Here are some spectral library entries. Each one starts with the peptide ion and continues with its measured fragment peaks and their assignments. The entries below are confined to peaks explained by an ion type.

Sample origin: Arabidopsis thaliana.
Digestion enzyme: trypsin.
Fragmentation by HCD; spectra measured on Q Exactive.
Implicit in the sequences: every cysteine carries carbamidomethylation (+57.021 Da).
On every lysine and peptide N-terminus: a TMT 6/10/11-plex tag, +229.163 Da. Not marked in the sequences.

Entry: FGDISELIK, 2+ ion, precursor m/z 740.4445
120.080	3	imm. F
230.170	87	tag ion
330.165	3	internal ISE
349.245	11	a1
376.274	65	y1
377.237	19	b1
416.250	5	b2-H2O
434.258	6	b2
489.359	26	y2
549.287	100	b3
602.438	21	y3
634.373	3	a4
662.373	17	b4
731.938	9	prec-NH3^2
749.398	11	b5
818.522	29	y5
860.425	3	b6-H2O
878.445	53	b6
931.602	49	y6
963.531	7	a7
991.531	44	b7
1046.622	6	y7
1103.641	28	y8
1104.621	44	b8
Confidence: very high

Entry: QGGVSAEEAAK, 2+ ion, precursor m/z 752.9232
230.170	100	tag ion
330.233	17	a1
358.228	37	b1
376.275	43	y1
415.251	13	b2
447.313	21	y2
472.272	22	b3
518.349	27	y3
543.346	16	a4
571.340	27	b4
647.394	21	y4
658.372	16	b5
701.413	4	a6
729.408	15	b6
743.920	56	prec-H2O^2
776.437	17	y5
847.472	16	y6
858.451	22	b7
934.505	38	y7
959.494	6	a8
987.494	30	b8
1030.531	5	a9
1033.567	7	y8
1058.533	21	b9
1090.598	10	y9
1129.574	19	b10
1147.610	48	y10
Confidence: very high

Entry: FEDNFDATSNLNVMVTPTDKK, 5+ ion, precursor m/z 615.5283
120.081	68	imm. F
173.127	5	internal VT-CO
186.122	5	internal NV-CO
201.122	6	internal VT
202.081	7	internal SN
203.120	5	internal VM-CO
214.117	4	internal NV
228.132	7	internal NL
230.170	19	tag ion
231.114	4	internal VM
263.100	8	internal FD
349.556	8	y5^3
349.892	8	y5^3+i
367.270	29	y2^2
376.276	14	y1
377.237	15	b1
424.783	8	y3^2
475.303	10	y4^2
506.280	17	b2
523.833	100	y5^2
574.357	57	y6^2
621.307	41	b3
623.891	47	y7^2
689.410	44	y8^2
707.356	7	a4
718.328	5	b4-NH3
733.533	5	y2
735.351	78	b4
738.944	17	y9^2
795.963	9	y10^2
796.471	9	y10^2+i
882.418	10	b5
997.443	29	b6
1046.656	18	y5
1068.475	9	b7
1147.706	5	y6
1169.525	4	b8
Confidence: very high

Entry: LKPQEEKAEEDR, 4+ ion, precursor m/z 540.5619
175.119	87	y1
230.170	78	tag ion
290.145	48	y2
343.251	14	b1
350.759	46	b2^2
419.184	11	y3
514.327	11	b7^3
527.834	9	b5^2
536.061	10	prec-H2O^4
536.307	24	prec-NH3^4
536.556	24	prec-NH3^4+i
538.005	10	b8^3
553.286	15	y7^2
581.019	35	b9^3
592.351	10	b6^2
606.332	23	y11^3
624.034	65	b10^3
662.376	100	b11^3
730.364	63	y10^2
Confidence: very high

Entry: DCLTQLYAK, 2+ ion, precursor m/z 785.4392
136.074	4	imm. Y
230.170	100	tag ion
345.196	52	b1
376.275	62	y1
447.312	60	y2
477.232	23	a2
505.227	51	b2
590.317	30	a3
610.375	75	y3
618.312	43	b3
691.364	10	a4
701.353	10	b4-H2O
719.361	38	b4
723.459	48	y4
776.432	24	prec-H2O^2
776.929	48	prec-NH3^2
819.417	19	a5
829.411	13	b5-H2O
834.495	8	y5-NH3
847.418	95	b5
851.517	32	y5
932.511	14	a6
952.569	58	y6
960.500	85	b6
1065.645	18	y7
1095.563	10	a7
1123.563	54	b7
1194.597	31	b8
1225.680	23	y8
Confidence: very high